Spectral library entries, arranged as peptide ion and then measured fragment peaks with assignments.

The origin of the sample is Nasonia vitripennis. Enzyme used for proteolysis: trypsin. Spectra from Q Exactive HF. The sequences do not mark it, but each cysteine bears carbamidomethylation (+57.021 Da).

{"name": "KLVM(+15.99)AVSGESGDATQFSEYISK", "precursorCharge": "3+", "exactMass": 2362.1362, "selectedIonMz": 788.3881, "mzs": [175.118, 185.164, 213.159, 216.133, 218.149, 219.079, 230.113, 234.144, 260.086, 261.159, 274.102, 279.097, 318.146, 347.226, 365.218, 378.165, 424.224, 431.231, 436.228, 471.253, 474.265, 486.289, 510.291, 528.284, 533.180, 549.312, 559.328, 595.783, 621.328, 648.381, 658.394, 708.364, 726.363, 745.421, 747.450, 780.397, 780.886, 819.390, 837.406, 838.423, 873.434, 910.490, 917.435, 917.924, 920.486, 931.489, 948.437, 965.463, 966.446, 984.464, 988.448, 1001.501, 1018.505, 1025.524, 1080.492, 1102.542, 1106.571, 1181.535, 1190.581, 1191.564, 1221.584, 1261.603, 1335.657, 1448.730], "intensities": [150, 238, 154, 166, 136, 152, 182, 513, 218, 261, 150, 135, 242, 211, 268, 88, 360, 152, 245, 144, 142, 267, 265, 328, 212, 369, 153, 138, 167, 757, 597, 546, 575, 185, 828, 199, 148, 165, 342, 84, 999, 175, 257, 338, 184, 367, 224, 220, 163, 221, 152, 584, 147, 188, 318, 420, 329, 217, 313, 135, 87, 166, 303, 139], "ann": ["", "", "", "y2-H2O", "", "", "", "y2", "internal-SGD", "", "internal-SGE", "", "internal-VM(+15.99)A", "y3", "", "", "", "internal-LVM(+15.99)A", "", "", "", "", "y4", "", "", "", "b5", "b12²⁺", "y5-H2O", "", "b6", "y6-H2O", "y6", "b7", "", "", "", "b16²⁺", "", "", "y7", "", "", "", "", "b9", "", "", "", "y8-NH3", "", "y8", "b10", "", "", "y9", "", "", "b12", "", "", "b13", "", ""]}
Chance of being right: 99%

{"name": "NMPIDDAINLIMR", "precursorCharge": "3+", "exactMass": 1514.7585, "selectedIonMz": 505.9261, "mzs": [107.714, 110.071, 120.081, 125.070, 129.102, 130.087, 136.076, 141.102, 147.113, 153.065, 159.091, 170.092, 175.119, 183.149, 185.164, 199.180, 200.139, 201.123, 211.144, 215.138, 218.095, 221.189, 226.154, 228.133, 244.165, 246.089, 261.160, 272.174, 275.125, 288.202, 289.131, 306.158, 324.144, 326.171, 400.985, 418.992, 419.242, 441.198, 466.233, 484.241, 512.234, 531.279, 532.328, 540.261, 541.711, 612.337, 621.733, 629.343, 635.843, 646.369, 657.337, 671.792, 681.317, 694.350, 740.287, 757.315, 759.447, 830.491, 841.413, 942.459, 945.513, 1060.539, 1079.518, 1173.609], "intensities": [38, 177, 339, 36, 242, 58, 195, 176, 171, 108, 104, 519, 388, 443, 61, 103, 172, 64, 177, 43, 354, 39, 36, 134, 64, 123, 42, 62, 134, 133, 109, 314, 130, 194, 61, 315, 534, 321, 44, 36, 191, 151, 434, 51, 40, 46, 40, 225, 44, 999, 121, 42, 124, 178, 54, 142, 67, 54, 107, 179, 46, 317, 143, 41], "ann": ["", "", "", "", "", "", "", "", "", "", "", "", "y1", "internal-PI-CO", "", "", "internal-IN-CO", "", "internal-PI", "", "a2", "", "", "internal-IN", "", "b2", "", "", "", "", "y2-NH3", "y2", "", "internal-PID", "", "", "y3", "internal-PIDD", "", "", "internal-PIDDA", "", "y4", "", "", "", "", "y5-NH3", "y11²⁺", "y5", "", "", "", "", "b7-NH3", "b7", "y6", "y7", "", "", "y8", "y9", "b10-H2O", "y10"]}
Chance of being right: 99%